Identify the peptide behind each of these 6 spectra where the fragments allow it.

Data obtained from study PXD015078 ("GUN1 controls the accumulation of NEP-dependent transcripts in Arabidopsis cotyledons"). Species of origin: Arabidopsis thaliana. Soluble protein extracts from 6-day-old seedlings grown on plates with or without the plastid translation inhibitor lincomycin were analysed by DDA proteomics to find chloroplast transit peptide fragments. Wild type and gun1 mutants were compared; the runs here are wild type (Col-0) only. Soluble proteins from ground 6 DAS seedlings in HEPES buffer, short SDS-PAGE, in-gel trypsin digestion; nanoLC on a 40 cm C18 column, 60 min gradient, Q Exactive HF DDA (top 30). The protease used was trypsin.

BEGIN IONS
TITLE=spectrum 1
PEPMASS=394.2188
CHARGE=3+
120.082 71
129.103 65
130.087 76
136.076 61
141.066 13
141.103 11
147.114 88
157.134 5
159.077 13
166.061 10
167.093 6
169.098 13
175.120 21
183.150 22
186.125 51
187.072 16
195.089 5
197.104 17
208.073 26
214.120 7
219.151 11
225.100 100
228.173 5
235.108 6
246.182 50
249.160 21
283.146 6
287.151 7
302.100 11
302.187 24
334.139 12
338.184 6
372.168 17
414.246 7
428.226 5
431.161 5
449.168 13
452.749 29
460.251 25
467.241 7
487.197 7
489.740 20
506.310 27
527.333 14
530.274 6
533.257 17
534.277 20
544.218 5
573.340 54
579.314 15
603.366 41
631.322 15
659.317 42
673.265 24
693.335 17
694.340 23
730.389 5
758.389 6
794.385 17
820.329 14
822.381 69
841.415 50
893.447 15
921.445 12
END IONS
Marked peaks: none
First choice: unknown

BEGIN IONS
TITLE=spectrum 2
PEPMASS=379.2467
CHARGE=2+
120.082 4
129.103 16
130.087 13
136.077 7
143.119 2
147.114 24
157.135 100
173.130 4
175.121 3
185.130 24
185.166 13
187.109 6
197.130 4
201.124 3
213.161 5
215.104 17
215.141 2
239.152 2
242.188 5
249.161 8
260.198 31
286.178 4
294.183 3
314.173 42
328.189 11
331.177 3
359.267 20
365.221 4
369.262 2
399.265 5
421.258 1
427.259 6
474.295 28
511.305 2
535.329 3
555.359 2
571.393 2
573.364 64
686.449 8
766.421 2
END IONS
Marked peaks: 147.114: y(1) | 260.198: y(2) | 359.267: y(3) | 474.295: y(4) | 573.364: y(5) | 686.449: y(6) | 185.130: b(2) | 129.103: y(1)-H2O | 130.087: y(1)-NH3 | 242.188: y(2)-H2O | 555.359: y(5)-H2O | 157.135: a(2) | 185.166: LV-CO internal | 187.109: VD-CO internal | 213.161: LV internal | 215.104: VD internal | 314.173: VDV internal | 328.189: LVD internal | 427.259: LVDV internal
First choice: ALVDVLK
Chance of being right: 98%

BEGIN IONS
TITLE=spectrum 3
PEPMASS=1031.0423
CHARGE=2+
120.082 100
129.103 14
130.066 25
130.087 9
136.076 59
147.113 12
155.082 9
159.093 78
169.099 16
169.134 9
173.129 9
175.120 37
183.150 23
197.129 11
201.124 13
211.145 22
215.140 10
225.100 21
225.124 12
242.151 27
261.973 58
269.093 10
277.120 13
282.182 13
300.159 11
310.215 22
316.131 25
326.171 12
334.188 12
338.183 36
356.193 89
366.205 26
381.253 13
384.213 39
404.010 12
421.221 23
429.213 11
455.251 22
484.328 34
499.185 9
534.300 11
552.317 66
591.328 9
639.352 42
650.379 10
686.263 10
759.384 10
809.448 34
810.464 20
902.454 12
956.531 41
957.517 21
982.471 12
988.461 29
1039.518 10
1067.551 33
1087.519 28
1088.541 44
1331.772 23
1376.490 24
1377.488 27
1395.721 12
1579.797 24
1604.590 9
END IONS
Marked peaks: none
First choice: unknown

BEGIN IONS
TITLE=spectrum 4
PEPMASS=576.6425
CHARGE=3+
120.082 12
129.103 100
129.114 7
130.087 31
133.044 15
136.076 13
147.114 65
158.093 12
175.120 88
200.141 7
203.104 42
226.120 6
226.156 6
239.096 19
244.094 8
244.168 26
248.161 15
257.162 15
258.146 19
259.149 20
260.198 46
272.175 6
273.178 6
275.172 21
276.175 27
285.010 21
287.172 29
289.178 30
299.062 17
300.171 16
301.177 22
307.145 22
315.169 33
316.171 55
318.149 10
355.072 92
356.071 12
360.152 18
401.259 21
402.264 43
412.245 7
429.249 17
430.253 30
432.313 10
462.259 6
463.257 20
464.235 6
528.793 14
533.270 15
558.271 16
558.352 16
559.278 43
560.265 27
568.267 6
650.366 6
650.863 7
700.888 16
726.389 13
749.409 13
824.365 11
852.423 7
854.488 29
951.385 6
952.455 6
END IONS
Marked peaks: none
First choice: unidentified

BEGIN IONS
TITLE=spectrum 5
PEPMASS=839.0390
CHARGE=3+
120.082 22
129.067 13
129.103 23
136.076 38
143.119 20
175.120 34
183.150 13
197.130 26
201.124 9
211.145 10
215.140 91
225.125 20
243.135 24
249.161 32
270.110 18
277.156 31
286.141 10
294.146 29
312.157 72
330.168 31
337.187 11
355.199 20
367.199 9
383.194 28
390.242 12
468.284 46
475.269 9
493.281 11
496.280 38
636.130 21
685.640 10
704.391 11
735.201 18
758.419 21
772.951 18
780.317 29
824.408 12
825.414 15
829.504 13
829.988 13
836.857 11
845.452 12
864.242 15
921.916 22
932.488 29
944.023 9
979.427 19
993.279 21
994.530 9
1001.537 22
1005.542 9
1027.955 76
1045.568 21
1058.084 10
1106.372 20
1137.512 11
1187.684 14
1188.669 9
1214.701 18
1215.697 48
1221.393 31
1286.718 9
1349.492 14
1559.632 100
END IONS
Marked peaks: none
First choice: no confident match

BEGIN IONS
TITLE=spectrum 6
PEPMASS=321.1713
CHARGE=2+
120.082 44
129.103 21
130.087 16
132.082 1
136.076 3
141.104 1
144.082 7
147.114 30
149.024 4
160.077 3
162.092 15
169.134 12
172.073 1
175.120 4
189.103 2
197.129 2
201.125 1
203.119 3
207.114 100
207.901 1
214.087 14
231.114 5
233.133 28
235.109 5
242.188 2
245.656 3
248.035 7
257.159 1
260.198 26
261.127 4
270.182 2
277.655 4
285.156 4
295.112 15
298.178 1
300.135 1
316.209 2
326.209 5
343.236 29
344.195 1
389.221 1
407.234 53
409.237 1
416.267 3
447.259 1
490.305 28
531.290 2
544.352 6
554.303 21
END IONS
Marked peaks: none
First choice: no peptide assigned